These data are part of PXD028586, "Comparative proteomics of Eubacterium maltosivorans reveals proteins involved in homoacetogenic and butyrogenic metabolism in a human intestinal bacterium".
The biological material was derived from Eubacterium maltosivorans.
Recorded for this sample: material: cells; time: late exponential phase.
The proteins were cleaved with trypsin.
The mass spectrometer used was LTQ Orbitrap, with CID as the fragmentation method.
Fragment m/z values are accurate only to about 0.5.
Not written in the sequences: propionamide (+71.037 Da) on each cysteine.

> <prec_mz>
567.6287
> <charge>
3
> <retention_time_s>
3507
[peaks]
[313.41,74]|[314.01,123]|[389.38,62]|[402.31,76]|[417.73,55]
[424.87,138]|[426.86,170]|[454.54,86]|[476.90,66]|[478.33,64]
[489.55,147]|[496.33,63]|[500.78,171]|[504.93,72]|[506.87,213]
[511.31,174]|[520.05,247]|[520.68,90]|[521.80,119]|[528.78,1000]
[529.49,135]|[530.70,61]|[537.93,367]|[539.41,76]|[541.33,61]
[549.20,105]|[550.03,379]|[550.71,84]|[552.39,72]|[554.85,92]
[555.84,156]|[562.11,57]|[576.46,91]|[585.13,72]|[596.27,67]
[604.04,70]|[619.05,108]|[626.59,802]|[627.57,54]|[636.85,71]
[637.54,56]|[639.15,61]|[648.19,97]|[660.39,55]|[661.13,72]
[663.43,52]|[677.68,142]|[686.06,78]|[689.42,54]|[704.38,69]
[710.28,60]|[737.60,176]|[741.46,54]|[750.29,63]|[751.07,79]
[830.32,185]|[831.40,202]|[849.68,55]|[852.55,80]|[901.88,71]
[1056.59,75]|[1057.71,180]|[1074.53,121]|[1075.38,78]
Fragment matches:
- y4, 529.49
- y5 +P, 626.59
- y5^2, 314.01
- y7 +PE, 852.55
- y7^2, 426.86
- y9^2 +RN, 562.11
- y12^3 +FET, 500.78
- b7^2, 424.87
- b9 +PE, 1074.53
- b9^2, 537.93
- y6-H2O, 737.60
- b9-H2O, 1056.59
- b9-H2O^2, 528.78
- y5 13C, 627.57
- b9 13C, 1075.38
Ranking:
1. EAFETRNPEPILQR via the M+1 peak | leaning
2. EAFETRN(deam)PEPILQR | doubtful
Deamidation and a 13C precursor both add about 1 Da.
Protein's organism: Eubacterium maltosivorans